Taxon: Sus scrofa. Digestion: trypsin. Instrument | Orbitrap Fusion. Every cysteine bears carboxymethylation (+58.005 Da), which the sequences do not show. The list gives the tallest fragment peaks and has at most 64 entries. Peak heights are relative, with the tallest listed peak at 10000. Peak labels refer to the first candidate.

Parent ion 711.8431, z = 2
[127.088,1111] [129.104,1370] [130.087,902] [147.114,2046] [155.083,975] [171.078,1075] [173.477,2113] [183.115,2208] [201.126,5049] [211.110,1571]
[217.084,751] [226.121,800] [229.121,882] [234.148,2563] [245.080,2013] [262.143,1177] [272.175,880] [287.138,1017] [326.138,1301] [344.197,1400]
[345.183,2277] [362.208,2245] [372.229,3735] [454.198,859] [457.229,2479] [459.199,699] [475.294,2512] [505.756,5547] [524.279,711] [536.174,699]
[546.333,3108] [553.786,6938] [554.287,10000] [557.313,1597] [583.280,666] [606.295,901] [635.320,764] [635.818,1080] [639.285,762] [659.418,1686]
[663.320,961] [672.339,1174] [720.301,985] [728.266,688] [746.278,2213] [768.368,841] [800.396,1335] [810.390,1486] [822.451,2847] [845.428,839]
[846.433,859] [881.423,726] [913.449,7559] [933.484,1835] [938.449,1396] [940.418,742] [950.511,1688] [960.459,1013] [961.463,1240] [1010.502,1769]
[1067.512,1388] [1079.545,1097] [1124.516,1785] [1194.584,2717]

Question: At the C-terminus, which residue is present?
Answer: That is lysine (K).

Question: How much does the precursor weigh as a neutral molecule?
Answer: 1421.672 Da, where the mass equals 2 times (m/z − 1.00728).

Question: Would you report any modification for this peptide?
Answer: Yes. To report: dioxidation on M6.

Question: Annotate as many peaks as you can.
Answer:
m/z 129.104: y1-18
m/z 130.087: y1-17
m/z 147.114: y1
m/z 201.126: a2
m/z 211.110: b2-18
m/z 229.121: b2
m/z 234.148: y2
m/z 326.138: b3-18
m/z 344.197: y3-18
m/z 345.183: y3-17
m/z 362.208: y3
m/z 475.294: y4
m/z 536.174: int. DEQM[Dioxidation]
m/z 546.333: y5
m/z 659.418: y6
m/z 746.278: b6-18
m/z 822.451: y7
m/z 933.484: y8-17
m/z 950.511: y8
m/z 1194.584: y10

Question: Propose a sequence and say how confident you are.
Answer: EVDEQM[Dioxidation]LAIQSK - 0.90

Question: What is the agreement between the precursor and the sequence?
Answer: The deviation from the calculated m/z of 711.8427 is +0.6 ppm.

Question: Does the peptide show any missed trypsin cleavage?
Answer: No.

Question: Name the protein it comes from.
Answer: Tubulin beta 3 class III (A0A8D1LWQ8), residues 325 to 336; it is shared, with other genes numbering 27.

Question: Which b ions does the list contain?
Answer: b2.